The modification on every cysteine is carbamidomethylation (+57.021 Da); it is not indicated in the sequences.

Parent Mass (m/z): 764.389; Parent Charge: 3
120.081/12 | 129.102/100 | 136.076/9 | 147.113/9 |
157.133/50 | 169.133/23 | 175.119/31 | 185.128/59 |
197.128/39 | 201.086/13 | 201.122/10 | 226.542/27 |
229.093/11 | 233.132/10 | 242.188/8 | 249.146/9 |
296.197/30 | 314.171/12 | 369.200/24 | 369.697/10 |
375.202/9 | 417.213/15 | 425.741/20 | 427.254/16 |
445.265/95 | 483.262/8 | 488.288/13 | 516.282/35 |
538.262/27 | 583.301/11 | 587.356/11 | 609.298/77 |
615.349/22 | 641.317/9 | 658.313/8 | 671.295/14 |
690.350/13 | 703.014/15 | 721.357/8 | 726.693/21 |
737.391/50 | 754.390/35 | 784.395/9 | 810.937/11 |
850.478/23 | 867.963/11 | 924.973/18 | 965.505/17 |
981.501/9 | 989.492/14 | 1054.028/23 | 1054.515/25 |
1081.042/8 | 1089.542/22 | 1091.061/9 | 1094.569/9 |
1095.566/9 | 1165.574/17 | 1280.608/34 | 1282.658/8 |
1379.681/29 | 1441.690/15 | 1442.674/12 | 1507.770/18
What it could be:
  IAEENNIKVDAEDIKAYAER, 99%
Modifications: none | Calculated mass: 2290.1441 Da | Backbone bonds with an ion: 18 of 19 | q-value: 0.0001 | From protein: Trigger factor (Ferpe_1386, H9UD67) | Protein's organism: Fervidobacterium pennivorans | Neutral mass: 2290.145 Da | Residues the ladder does not order: A18-E19
Fragment matches: 136.076 imm(Y), 157.133 a2, 175.119 y1, 185.128 b2, 201.086 int. AE, 229.093 int. NN, 242.188 int. IK, 314.171 b3, 369.200 y6++, 375.202 y3, 425.741 y7++, 483.262 y8++, 538.262 y4, 583.301 y10++, 609.298 y5, 671.295 b6, 690.350 y12++, 703.014 y18+++, 721.357 b13++, 726.693 y19+++, 737.391 y6, 754.390 y13++, 784.395 b7, 810.937 y14++, 850.478 y7, 867.963 y15++, 924.973 y16++, 965.505 y8, 989.492 y17++, 1054.028 y18++, 1081.042 y19-NH3++, 1089.542 y19++, 1094.569 y9, 1095.566 y9 M+1, 1165.574 y10, 1280.608 y11, 1379.681 y12, 1441.690 b13, 1507.770 y13

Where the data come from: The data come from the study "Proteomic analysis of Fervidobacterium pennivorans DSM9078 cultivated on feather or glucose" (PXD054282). The sample under study is from Fervidobacterium pennivorans DSM 9078. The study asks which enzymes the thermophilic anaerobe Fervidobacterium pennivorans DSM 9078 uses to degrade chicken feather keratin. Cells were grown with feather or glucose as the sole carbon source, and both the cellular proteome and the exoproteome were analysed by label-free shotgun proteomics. Conditions of this sample: strain: DSM 9078; genome: CP003260. Proteins were cut into peptides with trypsin. The spectra were recorded on Orbitrap Exploris 480.